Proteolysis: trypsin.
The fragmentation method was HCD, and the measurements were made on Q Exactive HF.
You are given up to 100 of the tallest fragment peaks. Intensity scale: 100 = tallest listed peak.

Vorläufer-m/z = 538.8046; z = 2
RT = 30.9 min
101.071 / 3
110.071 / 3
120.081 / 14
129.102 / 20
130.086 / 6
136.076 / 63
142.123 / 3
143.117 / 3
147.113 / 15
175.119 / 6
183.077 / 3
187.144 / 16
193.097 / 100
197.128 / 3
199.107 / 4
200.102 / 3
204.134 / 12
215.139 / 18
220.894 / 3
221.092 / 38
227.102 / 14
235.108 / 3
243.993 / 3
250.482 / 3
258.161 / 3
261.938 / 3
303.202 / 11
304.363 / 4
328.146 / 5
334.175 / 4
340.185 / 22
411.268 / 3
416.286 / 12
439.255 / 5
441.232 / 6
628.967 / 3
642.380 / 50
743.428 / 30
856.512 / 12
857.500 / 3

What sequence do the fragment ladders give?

Since the precursor at m/z 538.8046 has charge 2+, its neutral mass is 1075.595 Da.

Start at 19.018 (water plus a proton) and follow the y series from the C-terminus:
y1 147.113: +128.095 = K
y2 204.134: +57.021 = G
y3 303.202: +99.068 = V
y4 416.286: +113.084 = L/I
y6 642.380: +226.094 = a gap that fits E + P (order open)
y7 743.428: +101.048 = T
y8 856.512: +113.084 = L/I
Last y ion to MH+: 220.09 = a gap that fits G + Y (order open)

b series, reading in from the N-terminus, initial value a proton (1.007):
b2 221.092: +220.085 = a gap that fits G + Y (order open)
b3 334.175: +113.083 = L/I

What the steps support is [220.085]LT[226.094]LVGK; they leave the rest open. I and L are not distinguished.

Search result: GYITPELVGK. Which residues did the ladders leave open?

220.085: GY, 220.085 by calculation
226.094: PE, 226.095 by calculation
Its calculated mass is 1075.591 Da, and the precursor gives 1075.595.

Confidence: high, 99%
Annotation:
129.102: y1-H2O
130.086: y1-NH3
136.076: Y immonium
147.113: y1
187.144: int. IT-CO
193.097: a2
197.128: int. IT-H2O
199.107: int. TP
204.134: y2
215.139: int. IT
221.092: b2
227.102: int. PE
303.202: y3
334.175: b3
340.185: int. PEL
416.286: y4
439.255: int. PELV
441.232: int. ITPE
642.380: y6
743.428: y7
856.512: y8